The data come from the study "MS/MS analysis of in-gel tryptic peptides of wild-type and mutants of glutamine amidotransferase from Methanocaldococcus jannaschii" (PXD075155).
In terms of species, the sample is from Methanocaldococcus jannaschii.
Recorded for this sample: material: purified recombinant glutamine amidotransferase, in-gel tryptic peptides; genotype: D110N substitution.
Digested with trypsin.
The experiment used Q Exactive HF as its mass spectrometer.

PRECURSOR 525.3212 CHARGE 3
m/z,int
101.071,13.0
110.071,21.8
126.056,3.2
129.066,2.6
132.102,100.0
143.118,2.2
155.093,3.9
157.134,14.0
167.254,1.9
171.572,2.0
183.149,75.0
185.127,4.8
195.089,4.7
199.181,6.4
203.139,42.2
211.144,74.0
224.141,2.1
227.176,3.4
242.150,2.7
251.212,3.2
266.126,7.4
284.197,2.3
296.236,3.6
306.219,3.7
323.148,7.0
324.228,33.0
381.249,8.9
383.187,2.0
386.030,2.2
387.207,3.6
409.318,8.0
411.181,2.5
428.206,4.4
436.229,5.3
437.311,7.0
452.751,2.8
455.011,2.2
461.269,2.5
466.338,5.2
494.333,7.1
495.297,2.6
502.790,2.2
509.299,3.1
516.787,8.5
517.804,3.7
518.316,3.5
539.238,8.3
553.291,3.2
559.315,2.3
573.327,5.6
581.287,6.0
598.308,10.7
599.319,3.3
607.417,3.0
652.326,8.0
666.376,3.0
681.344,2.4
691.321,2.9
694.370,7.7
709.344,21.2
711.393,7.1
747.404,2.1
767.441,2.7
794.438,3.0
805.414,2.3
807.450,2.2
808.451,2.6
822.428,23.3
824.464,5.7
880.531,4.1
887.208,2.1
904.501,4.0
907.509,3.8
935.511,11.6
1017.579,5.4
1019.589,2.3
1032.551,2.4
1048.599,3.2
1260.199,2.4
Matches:
1. LPILGICLGHQLIAL (prob. 99%)
Modified residues: none
Chemical formula: C74H128N18O17S
Calculated monoisotopic mass: 1572.9426 Da
Explained intensity: 66%
Backbone bonds with an ion: 10 of 14
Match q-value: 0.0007
Source protein: GMP synthase [glutamine-hydrolyzing] subunit A (guaAA, Q58970)
Residues: 70-84
Taxon: Methanocaldococcus jannaschii
Termini: one end was not made by the enzyme
Residues whose order the peaks leave open: L1-P2, C7-G9
Interpreted peaks: {"101.07": "immonium Q", "110.07": "immonium H", "132.10": "y1", "183.15": "a2", "185.13": "y2-18", "195.09": "int(GH)", "199.18": "int(IL-28)", "203.14": "y2", "211.14": "b2", "227.18": "int(IL)", "242.15": "int(QL)", "266.13": "int(HQ)", "284.20": "int(ILG)", "296.24": "a3", "306.22": "b3-18", "323.15": "int(GHQ)", "324.23": "b3", "381.25": "int(PILG)", "387.21": "int(LGIC)", "409.32": "a4", "411.18": "int(CLGH)", "436.23": "int(LGHQ)", "437.31": "b4", "466.34": "a5", "494.33": "b5", "509.30": "b10(2+)", "573.33": "b11(2+)", "607.42": "b6", "880.53": "b9"}